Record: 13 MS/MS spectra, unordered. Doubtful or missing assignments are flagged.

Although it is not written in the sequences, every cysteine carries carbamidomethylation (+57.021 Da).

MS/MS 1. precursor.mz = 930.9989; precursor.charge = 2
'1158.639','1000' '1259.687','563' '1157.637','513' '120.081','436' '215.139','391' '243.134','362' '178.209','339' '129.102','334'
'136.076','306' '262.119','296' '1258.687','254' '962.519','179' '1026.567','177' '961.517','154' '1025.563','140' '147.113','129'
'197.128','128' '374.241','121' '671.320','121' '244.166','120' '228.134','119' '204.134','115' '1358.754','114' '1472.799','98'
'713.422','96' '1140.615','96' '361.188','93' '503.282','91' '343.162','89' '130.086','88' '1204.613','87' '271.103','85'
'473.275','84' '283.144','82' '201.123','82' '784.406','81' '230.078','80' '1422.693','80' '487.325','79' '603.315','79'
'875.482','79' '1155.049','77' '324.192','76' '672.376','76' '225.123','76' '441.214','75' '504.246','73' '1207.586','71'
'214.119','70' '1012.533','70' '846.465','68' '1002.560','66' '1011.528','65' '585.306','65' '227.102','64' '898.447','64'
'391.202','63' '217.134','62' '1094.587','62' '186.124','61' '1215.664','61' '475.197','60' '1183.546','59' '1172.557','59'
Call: ELFNVTPVSCNLLNIK
Conf.: firm
Calculated mass: 1859.9815 Da | Observed mass: 1859.983 Da
Matched peaks: 120.081 is imm F | 129.102 is y1-H2O+ | 130.086 is y1-NH3+ | 147.113 is y1+ | 215.139 is a2+ | 225.123 is b2-H2O+ | 243.134 is b2+ | 361.188 is internal FNV | 374.241 is y3+ | 475.197 is internal SCNL | 487.325 is y4+ | 504.246 is b4+ | 585.306 is b5-H2O+ | 603.315 is b5+ | 671.320 is internal PVSCNL | 961.517 is y8+ | 962.519 is y8+ M+1 | 1140.615 is y10-NH3+ | 1157.637 is y10+ | 1258.687 is y11+

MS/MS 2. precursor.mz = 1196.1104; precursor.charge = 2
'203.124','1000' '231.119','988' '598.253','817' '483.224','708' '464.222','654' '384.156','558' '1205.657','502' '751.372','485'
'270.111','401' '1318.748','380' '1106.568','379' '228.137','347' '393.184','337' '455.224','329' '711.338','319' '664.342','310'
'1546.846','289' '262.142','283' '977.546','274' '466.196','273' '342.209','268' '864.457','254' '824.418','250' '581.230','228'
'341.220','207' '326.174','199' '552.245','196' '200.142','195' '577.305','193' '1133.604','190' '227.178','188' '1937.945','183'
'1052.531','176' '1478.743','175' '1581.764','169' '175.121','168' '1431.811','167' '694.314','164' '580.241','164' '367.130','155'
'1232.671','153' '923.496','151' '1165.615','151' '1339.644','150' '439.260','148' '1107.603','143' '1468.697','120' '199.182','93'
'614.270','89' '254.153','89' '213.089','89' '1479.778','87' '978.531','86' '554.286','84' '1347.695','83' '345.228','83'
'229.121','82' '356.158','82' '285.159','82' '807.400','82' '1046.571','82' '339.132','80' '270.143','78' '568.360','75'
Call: MVMPGDNVDIIVELISSIAMDK via the M+1 peak
Conf.: tentative
Competing matches: MVMPGDN(deam)VDIIVELISSIAMDK (speculative)
Observed mass: 2390.206 Da (M+1 peak)
Matched peaks (first sequence): 199.182 is internal II-CO | 203.124 is a2+ | 227.178 is internal II | 229.121 is internal DI | 231.119 is b2+ | 262.142 is y2+ | 270.111 is internal PGD | 342.209 is internal DII | 384.156 is internal PGDN | 393.184 is y3+ | 464.222 is y4+ | 483.224 is internal PGDNV | 577.305 is y5+ | 598.253 is internal PGDNVD | 664.342 is y6+ | 751.372 is y7+ | 864.457 is y8+ | 977.546 is y9+ | 1205.657 is y11+ | 1318.748 is y12+ | 1431.811 is y13+ | 1546.846 is y14+

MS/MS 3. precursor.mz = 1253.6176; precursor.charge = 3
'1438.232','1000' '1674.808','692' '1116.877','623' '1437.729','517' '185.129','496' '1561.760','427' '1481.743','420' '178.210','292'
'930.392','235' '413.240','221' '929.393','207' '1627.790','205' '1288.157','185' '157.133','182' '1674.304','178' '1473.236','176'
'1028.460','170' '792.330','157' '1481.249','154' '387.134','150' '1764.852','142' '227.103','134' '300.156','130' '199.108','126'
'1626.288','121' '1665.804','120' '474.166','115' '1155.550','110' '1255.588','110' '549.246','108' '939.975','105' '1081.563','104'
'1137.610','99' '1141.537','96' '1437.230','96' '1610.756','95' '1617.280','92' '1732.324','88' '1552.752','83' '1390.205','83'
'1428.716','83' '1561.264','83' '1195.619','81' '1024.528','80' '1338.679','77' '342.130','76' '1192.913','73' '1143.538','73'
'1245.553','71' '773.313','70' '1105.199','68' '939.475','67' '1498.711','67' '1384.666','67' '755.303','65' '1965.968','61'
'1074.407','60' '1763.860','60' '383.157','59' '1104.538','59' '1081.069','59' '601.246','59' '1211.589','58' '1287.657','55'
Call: no reliable match
Observed mass: 3757.831 Da

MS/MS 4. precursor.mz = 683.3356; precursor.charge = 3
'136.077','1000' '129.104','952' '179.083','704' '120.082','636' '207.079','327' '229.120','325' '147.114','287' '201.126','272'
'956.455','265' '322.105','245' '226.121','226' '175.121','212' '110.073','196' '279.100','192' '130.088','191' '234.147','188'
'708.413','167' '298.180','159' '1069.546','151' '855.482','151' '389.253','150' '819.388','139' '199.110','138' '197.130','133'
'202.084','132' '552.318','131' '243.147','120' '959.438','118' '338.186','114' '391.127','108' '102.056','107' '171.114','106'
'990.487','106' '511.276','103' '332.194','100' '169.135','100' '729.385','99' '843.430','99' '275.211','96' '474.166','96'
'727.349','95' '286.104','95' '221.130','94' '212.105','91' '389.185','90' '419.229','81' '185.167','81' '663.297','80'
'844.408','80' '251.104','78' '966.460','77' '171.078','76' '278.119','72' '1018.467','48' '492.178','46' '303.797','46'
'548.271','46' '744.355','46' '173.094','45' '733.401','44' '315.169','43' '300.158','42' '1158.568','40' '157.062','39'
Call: KLSENGDVFVN(deam)DAFGAAHR
Conf.: good
Calculated mass: 2046.9759 Da | Observed mass: 2046.985 Da
Matched peaks: 102.056 is imm E | 110.073 is imm H | 120.082 is imm F | 175.121 is y1+ | 315.169 is b6++ | 511.276 is y5+ | 729.385 is y7+ | 744.355 is b7+ | 843.430 is b8+ | 844.408 is y8+ | 959.438 is y9+ | 990.487 is b9+

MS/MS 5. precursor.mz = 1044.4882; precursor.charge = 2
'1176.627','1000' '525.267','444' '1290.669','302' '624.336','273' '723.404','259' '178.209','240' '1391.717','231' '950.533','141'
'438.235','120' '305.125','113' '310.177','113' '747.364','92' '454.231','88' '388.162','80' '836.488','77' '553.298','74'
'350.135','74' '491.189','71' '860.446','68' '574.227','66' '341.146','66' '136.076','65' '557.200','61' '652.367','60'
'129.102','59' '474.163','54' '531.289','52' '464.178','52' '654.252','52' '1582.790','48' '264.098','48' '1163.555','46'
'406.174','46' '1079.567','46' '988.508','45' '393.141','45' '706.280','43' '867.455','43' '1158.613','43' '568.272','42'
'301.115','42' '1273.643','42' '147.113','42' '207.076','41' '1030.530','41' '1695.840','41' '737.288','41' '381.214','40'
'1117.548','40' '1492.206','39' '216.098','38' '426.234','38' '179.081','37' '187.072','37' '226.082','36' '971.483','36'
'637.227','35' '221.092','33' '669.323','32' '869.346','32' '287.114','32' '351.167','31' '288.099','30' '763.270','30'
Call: no reliable match
Observed mass: 2086.962 Da

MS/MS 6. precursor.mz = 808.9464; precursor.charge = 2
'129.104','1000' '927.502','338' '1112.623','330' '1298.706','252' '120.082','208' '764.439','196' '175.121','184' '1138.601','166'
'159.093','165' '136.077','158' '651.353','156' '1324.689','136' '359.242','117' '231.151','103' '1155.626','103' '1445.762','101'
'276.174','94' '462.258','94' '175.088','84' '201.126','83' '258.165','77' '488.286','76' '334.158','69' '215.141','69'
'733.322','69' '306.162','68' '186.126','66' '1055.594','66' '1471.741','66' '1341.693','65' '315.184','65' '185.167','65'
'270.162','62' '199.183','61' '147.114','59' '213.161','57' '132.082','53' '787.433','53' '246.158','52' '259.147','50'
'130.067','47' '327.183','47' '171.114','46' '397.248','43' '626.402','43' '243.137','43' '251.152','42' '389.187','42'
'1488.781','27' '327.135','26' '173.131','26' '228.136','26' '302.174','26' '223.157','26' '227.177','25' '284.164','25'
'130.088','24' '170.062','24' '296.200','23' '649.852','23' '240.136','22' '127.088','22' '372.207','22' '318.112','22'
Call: unassigned
Observed mass: 1615.878 Da

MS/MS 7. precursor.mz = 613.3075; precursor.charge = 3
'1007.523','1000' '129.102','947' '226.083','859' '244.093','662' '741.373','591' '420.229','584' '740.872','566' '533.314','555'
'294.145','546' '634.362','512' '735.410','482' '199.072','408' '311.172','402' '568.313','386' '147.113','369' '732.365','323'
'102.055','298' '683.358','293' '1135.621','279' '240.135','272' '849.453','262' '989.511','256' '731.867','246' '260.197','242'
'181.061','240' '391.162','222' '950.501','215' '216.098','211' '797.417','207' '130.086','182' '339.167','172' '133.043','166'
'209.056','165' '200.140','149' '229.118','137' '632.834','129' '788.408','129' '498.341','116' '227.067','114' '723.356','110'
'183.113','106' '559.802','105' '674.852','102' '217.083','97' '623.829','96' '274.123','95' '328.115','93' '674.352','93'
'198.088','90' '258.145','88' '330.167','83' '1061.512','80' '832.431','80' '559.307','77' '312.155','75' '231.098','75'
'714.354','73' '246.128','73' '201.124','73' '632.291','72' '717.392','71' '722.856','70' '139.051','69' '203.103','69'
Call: ENIDTEKGTNTTLCIK via the M+1 peak
Conf.: firm
Calculated mass: 1835.8935 Da | Observed mass: 1836.901 Da (M+1 peak)
Matched peaks: 102.055 is a1+ | 129.102 is y1-H2O+ | 130.086 is y1-NH3+ | 133.043 is imm C(cam) | 147.113 is y1+ | 199.072 is internal DT-H2O | 201.124 is internal ID-CO | 203.103 is internal TT | 216.098 is a2+ | 217.083 is internal DT | 226.083 is b2-H2O+ | 227.067 is b2-NH3+ | 229.118 is internal ID | 231.098 is internal TE | 240.135 is internal EK-H2O | 244.093 is b2+ | 246.128 is internal LC-CO | 258.145 is internal EK | 260.197 is y2+ | 274.123 is internal LC | 312.155 is internal IDT-H2O | 330.167 is internal IDT | 339.167 is b3-H2O+ | 420.229 is y3+ | 533.314 is y4+ | 559.307 is y10-H2O++ | 559.802 is y10-NH3++ | 568.313 is y10++ | 623.829 is y11-H2O++ | 632.834 is y11++ | 634.362 is y5+ | 674.352 is y12-H2O++ | 674.852 is y12-H2O++ M+1 | 683.358 is y12++ | 731.867 is y13-H2O++ | 732.365 is y13-NH3++ | 735.410 is y6+ | 740.872 is y13++ | 741.373 is y13++ M+1 | 788.408 is y14-H2O++ | 797.417 is y14++ | 832.431 is y7-NH3+ | 849.453 is y7+ | 950.501 is y8+ | 989.511 is y9-H2O+ | 1007.523 is y9+ | 1135.621 is y10+

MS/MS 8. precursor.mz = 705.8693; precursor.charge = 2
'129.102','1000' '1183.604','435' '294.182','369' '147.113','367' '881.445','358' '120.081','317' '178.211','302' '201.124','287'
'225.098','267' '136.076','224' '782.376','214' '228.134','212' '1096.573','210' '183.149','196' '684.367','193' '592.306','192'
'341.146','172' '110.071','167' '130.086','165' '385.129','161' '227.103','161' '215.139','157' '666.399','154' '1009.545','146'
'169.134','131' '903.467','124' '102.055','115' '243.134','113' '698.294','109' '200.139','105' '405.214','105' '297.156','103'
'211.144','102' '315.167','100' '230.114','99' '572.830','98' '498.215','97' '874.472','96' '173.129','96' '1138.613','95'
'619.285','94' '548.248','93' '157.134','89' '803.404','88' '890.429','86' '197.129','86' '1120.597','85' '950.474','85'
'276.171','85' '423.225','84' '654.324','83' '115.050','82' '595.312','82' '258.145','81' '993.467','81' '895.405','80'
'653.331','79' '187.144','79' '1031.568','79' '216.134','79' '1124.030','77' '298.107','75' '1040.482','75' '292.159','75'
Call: (ac)-AISSKVEMVEFK via the M+1 peak
Conf.: good
Calculated mass: 1408.7272 Da | Observed mass: 1409.724 Da (M+1 peak)
Matched peaks: 102.055 is imm E | 120.081 is imm F | 129.102 is y1-H2O+ | 130.086 is y1-NH3+ | 147.113 is y1+ | 276.171 is y2-H2O+ | 294.182 is y2+ | 405.214 is y3-H2O+ | 423.225 is y3+ | 592.306 is y10++ | 653.331 is y5+ | 654.324 is y5+ M+1 | 782.376 is y6+ | 881.445 is y7+ | 1009.545 is y8+ | 1096.573 is y9+ | 1183.604 is y10+

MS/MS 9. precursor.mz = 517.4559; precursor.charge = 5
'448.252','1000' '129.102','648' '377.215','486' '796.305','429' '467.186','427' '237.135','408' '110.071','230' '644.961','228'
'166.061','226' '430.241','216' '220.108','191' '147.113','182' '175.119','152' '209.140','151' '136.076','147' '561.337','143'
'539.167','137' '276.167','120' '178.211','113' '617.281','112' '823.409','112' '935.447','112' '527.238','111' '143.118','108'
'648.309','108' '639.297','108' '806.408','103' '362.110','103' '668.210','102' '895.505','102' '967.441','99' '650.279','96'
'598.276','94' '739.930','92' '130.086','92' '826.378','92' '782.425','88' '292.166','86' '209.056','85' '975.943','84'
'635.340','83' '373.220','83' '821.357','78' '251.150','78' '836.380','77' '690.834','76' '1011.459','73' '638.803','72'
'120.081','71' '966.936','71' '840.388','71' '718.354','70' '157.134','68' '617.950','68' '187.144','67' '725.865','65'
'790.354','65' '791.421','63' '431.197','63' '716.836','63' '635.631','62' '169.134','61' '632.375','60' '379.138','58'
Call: YKDQDGQNKFAHM(ox)VNGTAIATTR via the M+1 peak
Conf.: firm
Calculated mass: 2581.2343 Da | Observed mass: 2582.243 Da (M+1 peak)
Matched peaks: 110.071 is imm H | 120.081 is imm F | 136.076 is imm Y | 175.119 is y1+ | 276.167 is y2+ | 292.166 is b2+ | 377.215 is y3+ | 430.241 is y4-H2O+ | 448.252 is y4+ | 527.238 is b13+++ | 561.337 is y5+ | 598.276 is b15+++ | 617.281 is b16+++ | 632.375 is y6+ | 639.297 is b11-H2O++ | 648.309 is b11++ | 650.279 is b5+ | 716.836 is b12++ | 790.354 is b13++ | 966.936 is b17-H2O++ | 967.441 is b17-H2O++ M+1 | 975.943 is b17++ | 1011.459 is b18++

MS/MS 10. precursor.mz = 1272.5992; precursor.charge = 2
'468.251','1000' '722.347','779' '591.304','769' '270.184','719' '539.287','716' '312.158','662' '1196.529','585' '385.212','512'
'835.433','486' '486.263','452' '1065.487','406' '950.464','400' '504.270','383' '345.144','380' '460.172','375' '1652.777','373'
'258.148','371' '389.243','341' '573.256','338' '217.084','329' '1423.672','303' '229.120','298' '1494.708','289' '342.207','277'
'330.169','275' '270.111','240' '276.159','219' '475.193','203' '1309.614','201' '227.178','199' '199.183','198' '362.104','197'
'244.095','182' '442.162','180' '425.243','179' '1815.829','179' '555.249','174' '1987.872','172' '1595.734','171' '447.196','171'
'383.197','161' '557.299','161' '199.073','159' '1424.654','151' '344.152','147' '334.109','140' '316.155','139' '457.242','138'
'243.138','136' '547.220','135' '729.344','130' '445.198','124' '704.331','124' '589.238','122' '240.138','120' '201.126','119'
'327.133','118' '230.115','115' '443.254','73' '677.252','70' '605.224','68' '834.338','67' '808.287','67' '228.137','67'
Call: (ac)-LIDTAGDYGTANIMDDIMSDLEK via the M+1 peak
Conf.: firm
Calculated mass: 2542.1455 Da | Observed mass: 2543.184 Da (M+1 peak)
Matched peaks: 230.115 is internal TAG | 244.095 is internal AGD | 258.148 is y2-H2O+ | 276.159 is y2+ | 312.158 is internal IDT-H2O | 316.155 is internal SDL | 330.169 is internal IDT | 334.109 is internal MSD | 344.152 is internal DDI | 345.144 is internal DTAG | 362.104 is internal MDD | 389.243 is y3+ | 445.198 is internal SDLE | 447.196 is internal DIMS | 475.193 is internal IMDD | 486.263 is y4-H2O+ | 504.270 is y4+ | 591.304 is y5+ | 704.331 is y6-H2O+ | 722.347 is y6+ | 835.433 is y7+ | 950.464 is y8+ | 1065.487 is y9+ | 1196.529 is y10+ | 1309.614 is y11+ | 1423.672 is y12+ | 1424.654 is y12+ M+1 | 1494.708 is y13+ | 1595.734 is y14+ | 1652.777 is y15+ | 1815.829 is y16+ | 1987.872 is y18+

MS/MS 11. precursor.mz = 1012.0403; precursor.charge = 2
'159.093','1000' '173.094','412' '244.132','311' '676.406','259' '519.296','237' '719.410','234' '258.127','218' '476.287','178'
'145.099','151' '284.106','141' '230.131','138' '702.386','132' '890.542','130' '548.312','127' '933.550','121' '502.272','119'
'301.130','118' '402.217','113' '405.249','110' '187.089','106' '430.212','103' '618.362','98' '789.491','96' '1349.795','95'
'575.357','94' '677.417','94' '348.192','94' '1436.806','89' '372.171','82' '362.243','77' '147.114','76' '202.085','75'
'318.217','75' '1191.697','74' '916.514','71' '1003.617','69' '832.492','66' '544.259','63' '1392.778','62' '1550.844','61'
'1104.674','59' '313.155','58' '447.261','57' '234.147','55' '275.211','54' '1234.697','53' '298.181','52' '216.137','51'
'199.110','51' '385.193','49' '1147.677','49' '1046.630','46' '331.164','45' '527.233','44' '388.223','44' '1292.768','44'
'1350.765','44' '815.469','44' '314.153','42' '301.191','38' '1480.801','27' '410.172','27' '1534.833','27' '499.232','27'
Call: (ac)-TAAWNSGTSTLTITVNSKK via the M+1 peak
Conf.: good
Calculated mass: 2021.0429 Da | Observed mass: 2022.066 Da (M+1 peak)
Matched peaks: 147.114 is y1+ | 159.093 is imm W | 275.211 is y2+ | 362.243 is y3+ | 372.171 is internal AWN | 476.287 is y4+ | 575.357 is y5+ | 676.406 is y6+ | 677.417 is y6+ M+1 | 789.491 is y7+ | 890.542 is y8+ | 1003.617 is y9+ | 1104.674 is y10+ | 1191.697 is y11+ | 1292.768 is y12+ | 1436.806 is y14+ | 1550.844 is y15+

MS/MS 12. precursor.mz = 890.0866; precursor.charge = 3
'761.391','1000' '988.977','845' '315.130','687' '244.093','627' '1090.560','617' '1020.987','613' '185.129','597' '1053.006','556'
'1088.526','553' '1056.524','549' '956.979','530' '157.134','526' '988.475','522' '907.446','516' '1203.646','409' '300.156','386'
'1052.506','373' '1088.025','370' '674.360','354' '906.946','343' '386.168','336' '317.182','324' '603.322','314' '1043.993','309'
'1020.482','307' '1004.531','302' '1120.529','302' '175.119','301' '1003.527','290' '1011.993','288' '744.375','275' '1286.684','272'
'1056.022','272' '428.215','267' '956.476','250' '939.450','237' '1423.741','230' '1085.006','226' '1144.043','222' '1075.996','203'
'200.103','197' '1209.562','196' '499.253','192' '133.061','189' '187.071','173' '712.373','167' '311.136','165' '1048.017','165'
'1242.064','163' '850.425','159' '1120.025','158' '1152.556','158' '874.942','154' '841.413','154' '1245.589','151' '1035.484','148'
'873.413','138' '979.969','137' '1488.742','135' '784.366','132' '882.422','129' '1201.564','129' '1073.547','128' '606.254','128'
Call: IADQAQYNQ(deam)M(ox)HM(ox)LSNKSASQNVR via the M+1 peak
Conf.: speculative
Competing matches: IADQAQYN(deam)QM(ox)HM(ox)LSNKSASQNVR via the M+1 peak (speculative); IADQAQYNQM(ox)HM(ox)LSNKSASQNVR via the M+2 peak (speculative)
Observed mass: 2667.238 Da (M+1 peak)
Matched peaks (first sequence): 157.134 is a2+ | 175.119 is y1+ | 185.129 is b2+ | 300.156 is b3+ | 315.130 is internal ADQ | 386.168 is internal ADQA | 428.215 is b4+ | 499.253 is b5+ | 603.322 is y5+ | 674.360 is y6+ | 712.373 is y13-CH4SO++ | 744.375 is y13++ | 761.391 is y7+ | 850.425 is y15-CH4SO++ | 873.413 is y15-H2O++ | 882.422 is y15++ | 1003.527 is y9+ | 1004.531 is y9+ M+1 | 1053.006 is y18-CH4SO++ | 1073.547 is y10-NH3+ | 1075.996 is y18-H2O++ | 1085.006 is y18++ | 1088.526 is y19-CH4SO++ | 1090.560 is y10+ | 1120.529 is y19++ | 1203.646 is y11+ | 1242.064 is y21++ | 1286.684 is y12-CH4SO+ | 1423.741 is y13-CH4SO+

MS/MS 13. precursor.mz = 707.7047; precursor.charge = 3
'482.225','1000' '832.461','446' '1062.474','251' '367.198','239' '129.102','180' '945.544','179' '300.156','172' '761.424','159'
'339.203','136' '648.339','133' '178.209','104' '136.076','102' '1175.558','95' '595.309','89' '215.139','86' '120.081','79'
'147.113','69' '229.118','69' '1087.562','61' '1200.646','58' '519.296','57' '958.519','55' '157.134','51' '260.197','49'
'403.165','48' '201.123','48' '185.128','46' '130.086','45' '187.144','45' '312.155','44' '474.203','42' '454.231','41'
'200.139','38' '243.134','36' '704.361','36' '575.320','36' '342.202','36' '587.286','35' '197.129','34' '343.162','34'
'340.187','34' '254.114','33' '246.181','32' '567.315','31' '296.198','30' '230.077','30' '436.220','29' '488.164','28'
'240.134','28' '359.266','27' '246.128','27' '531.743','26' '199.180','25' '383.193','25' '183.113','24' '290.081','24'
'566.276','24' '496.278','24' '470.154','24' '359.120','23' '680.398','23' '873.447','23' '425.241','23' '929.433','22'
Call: AKEFVEENDLIALECIVK via the M+1 peak
Conf.: firm
Calculated mass: 2119.0871 Da | Observed mass: 2120.092 Da (M+1 peak)
Matched peaks: 120.081 is imm F | 129.102 is y1-H2O+ | 130.086 is y1-NH3+ | 147.113 is y1+ | 183.113 is b2-NH3+ | 200.139 is b2+ | 246.181 is y2+ | 312.155 is b3-NH3+ | 342.202 is internal DLI | 343.162 is internal NDL | 359.120 is internal END | 359.266 is y3+ | 403.165 is internal LEC | 474.203 is internal ALEC | 488.164 is internal EEND | 519.296 is y4+ | 531.743 is b9++ | 575.320 is b5+ | 648.339 is y5+ | 704.361 is b6+ | 761.424 is y6+ | 832.461 is y7+ | 929.433 is b8-H2O+ | 945.544 is y8+ | 1062.474 is b9+ | 1175.558 is b10+

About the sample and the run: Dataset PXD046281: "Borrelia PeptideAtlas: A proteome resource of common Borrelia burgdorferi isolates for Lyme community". Taxon: Borreliella burgdorferi.